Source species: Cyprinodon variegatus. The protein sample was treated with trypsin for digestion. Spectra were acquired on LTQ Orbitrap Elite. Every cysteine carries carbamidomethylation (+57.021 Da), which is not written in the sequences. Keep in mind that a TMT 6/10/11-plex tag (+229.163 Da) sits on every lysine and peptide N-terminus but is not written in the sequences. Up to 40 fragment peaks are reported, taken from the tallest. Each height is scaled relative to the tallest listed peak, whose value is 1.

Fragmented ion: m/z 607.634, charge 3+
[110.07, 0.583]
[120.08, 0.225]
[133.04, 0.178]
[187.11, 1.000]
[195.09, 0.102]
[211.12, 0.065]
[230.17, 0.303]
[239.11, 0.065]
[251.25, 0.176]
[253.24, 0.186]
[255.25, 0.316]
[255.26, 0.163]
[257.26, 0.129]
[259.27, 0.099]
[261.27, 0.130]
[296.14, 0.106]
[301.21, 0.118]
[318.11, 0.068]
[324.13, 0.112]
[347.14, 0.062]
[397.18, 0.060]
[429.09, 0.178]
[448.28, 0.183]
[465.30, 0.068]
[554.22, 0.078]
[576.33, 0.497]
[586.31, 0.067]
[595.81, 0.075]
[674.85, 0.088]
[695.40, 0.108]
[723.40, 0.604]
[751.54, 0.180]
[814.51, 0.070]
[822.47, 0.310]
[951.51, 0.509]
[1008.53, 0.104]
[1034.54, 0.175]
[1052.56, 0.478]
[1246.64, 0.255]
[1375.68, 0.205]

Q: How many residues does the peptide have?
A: The peptide has 14 residues.

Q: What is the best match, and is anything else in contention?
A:
- AFQFVETHGEVCPA, probability 0.99

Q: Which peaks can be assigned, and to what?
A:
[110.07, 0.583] H immonium
[120.08, 0.225] F immonium
[133.04, 0.178] C(cam) immonium
[187.11, 1.000] y2
[195.09, 0.102] internal-HG
[211.12, 0.065] internal-TH-CO
[230.17, 0.303] cleaved tag
[239.11, 0.065] internal-TH
[251.25, 0.176] ?
[253.24, 0.186] ?
[255.25, 0.316] ?
[255.26, 0.163] ?
[257.26, 0.129] ?
[259.27, 0.099] ?
[261.27, 0.130] ?
[296.14, 0.106] internal-THG
[301.21, 0.118] b1
[318.11, 0.068] ?
[324.13, 0.112] internal-HGE
[347.14, 0.062] y3
[397.18, 0.060] ?
[429.09, 0.178] ?
[448.28, 0.183] b2
[465.30, 0.068] ?
[554.22, 0.078] ?
[576.33, 0.497] b3
[586.31, 0.067] b8-H2O²⁺
[595.81, 0.075] ?
[674.85, 0.088] ?
[695.40, 0.108] a4
[723.40, 0.604] b4
[751.54, 0.180] ?
[814.51, 0.070] ?
[822.47, 0.310] b5
[951.51, 0.509] b6
[1008.53, 0.104] ?
[1034.54, 0.175] b7-H2O
[1052.56, 0.478] b7
[1246.64, 0.255] b9
[1375.68, 0.205] b10

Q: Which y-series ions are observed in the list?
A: y2 and y3.

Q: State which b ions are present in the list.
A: b1, b2, b3, b4, b5, b6, b7, b9 and b10.

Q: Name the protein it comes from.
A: Thioredoxin-dependent peroxide reductase, mitochondrial (A0A3Q2GBR6), residues 211 to 224.